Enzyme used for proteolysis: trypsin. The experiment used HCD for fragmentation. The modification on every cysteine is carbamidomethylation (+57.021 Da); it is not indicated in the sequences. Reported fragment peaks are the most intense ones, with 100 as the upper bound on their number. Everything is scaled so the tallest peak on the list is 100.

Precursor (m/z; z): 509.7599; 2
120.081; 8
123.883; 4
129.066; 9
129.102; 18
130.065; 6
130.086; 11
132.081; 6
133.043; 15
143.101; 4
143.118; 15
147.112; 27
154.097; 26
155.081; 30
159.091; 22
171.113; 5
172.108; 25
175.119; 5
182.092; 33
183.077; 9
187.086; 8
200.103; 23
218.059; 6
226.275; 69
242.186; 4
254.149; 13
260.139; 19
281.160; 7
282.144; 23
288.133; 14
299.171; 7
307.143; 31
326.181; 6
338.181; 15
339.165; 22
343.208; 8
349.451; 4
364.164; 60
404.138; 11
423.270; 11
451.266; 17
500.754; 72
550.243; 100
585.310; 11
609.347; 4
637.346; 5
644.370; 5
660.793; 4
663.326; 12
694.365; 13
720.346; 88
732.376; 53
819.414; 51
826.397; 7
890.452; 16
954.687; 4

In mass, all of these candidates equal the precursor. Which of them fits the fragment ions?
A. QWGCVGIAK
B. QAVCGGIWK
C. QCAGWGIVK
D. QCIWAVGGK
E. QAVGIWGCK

Which one? E, QAVGIWGCK. Count of matched b and y ions: 2 for A, 6 for B, 2 for C, 2 for D and 10 for E.

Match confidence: confident
Explained peaks: 550.243 (y_4); 720.346 (y_6); 500.754 (prec-H2O 2+); 364.164 (y_3); 819.414 (y_7); 182.092 (b_2-H2O); 307.143 (y_2); 147.112 (y_1); 172.108 (a_2); 200.103 (b_2); 282.144 (b_3-NH3); 339.165 (b_4-NH3); 159.091 (immonium W); 129.102 (y_1-H2O); 451.266 (b_5-H2O); 890.452 (y_8); 133.043 (immonium C(cam)); 338.181 (b_4-H2O); 143.118 (AV-CO internal); 694.365 (b_7-H2O); 663.326 (y_5); 404.138 (WGC internal); 130.086 (y_1-NH3); 183.077 (b_2-NH3); 281.160 (b_3-H2O); 299.171 (b_3); 218.059 (GC internal); 637.346 (b_6-H2O); 171.113 (AV internal)